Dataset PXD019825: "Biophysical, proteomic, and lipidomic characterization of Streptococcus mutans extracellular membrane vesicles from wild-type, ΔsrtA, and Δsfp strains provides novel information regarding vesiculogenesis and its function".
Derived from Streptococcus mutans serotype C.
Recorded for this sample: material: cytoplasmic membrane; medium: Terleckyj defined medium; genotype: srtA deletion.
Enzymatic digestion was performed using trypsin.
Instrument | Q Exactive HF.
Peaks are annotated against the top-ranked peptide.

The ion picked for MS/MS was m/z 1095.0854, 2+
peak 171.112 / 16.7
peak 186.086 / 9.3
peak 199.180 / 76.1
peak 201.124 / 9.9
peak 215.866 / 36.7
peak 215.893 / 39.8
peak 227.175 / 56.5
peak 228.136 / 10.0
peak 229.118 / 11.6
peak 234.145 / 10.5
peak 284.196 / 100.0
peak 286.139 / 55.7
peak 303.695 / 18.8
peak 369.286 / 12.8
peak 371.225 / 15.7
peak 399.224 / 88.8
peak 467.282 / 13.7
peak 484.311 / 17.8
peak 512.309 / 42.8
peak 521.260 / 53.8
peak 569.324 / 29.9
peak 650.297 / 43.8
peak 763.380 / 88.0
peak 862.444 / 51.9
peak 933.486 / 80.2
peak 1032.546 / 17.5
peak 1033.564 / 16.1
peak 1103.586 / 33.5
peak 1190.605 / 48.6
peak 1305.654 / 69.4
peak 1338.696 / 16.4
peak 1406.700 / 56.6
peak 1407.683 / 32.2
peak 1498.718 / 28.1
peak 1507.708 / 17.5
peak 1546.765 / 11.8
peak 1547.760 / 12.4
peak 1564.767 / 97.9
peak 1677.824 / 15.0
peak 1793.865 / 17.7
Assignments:
* 171.112 = internal-IG
* 199.180 = a2
* 201.124 = internal-ID-CO
* 227.175 = b2
* 229.118 = internal-ID
* 234.145 = y2
* 284.196 = b3
* 286.139 = internal-GID
* 399.224 = internal-IGID
* 484.311 = a5
* 512.309 = b5
* 521.260 = y5
* 650.297 = y6
* 763.380 = y7
* 862.444 = y8
* 933.486 = y9
* 1032.546 = y10
* 1103.586 = y11
* 1190.605 = y12
* 1305.654 = y13
* 1406.700 = y14
* 1546.765 = y16-H2O
* 1547.760 = y16-NH3
* 1564.767 = y16
* 1677.824 = y17
Suggested sequence: IIGIDLGTTN[Deamidated]SAVAVLEGTESK
Confidence: firm
Modified residues: deamidation on N10
Monoisotopic mass: 2188.1475 Da
From protein: Chaperone protein DnaK (dnaK, O06942)
Protein positions: 4-25
Neutral mass: 2188.156 Da
Stretches of unproven order: I4-D5, G7-T8, G18-E20, S21-K22